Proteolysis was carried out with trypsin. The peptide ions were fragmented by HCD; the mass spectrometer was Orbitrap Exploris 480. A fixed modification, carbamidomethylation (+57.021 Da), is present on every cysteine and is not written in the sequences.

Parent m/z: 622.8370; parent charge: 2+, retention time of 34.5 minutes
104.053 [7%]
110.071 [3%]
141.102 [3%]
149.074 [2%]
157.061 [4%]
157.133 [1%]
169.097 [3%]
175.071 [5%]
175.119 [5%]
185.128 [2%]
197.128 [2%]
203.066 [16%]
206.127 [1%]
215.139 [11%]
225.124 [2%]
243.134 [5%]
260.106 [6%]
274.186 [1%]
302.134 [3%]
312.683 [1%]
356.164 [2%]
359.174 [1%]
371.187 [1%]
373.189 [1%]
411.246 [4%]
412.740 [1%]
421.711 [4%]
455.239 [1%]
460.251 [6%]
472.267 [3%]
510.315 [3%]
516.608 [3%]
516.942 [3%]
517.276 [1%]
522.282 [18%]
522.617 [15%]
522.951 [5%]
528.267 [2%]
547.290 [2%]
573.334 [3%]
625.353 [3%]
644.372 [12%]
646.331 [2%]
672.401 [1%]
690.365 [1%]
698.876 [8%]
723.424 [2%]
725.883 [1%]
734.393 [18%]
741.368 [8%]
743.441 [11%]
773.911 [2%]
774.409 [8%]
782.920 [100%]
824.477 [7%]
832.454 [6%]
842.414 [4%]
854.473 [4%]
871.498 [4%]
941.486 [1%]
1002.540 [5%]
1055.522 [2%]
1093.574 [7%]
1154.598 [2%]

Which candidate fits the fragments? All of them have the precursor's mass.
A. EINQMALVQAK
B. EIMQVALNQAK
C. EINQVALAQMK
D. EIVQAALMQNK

B fits best. The counts of b and y ions that match are 2 for A, 7 for B, 2 for C and 2 for D.

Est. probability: 0.99
Peak identities:
104.05 immonium M
215.14 a(2)
225.12 b(2)-H2O
243.13 b(2)
356.16 b(3)-H2O
460.25 y(4)
573.33 y(5)
644.37 y(6)
743.44 y(7)
854.47 y(8)-NH3
871.50 y(8)
1002.54 y(9)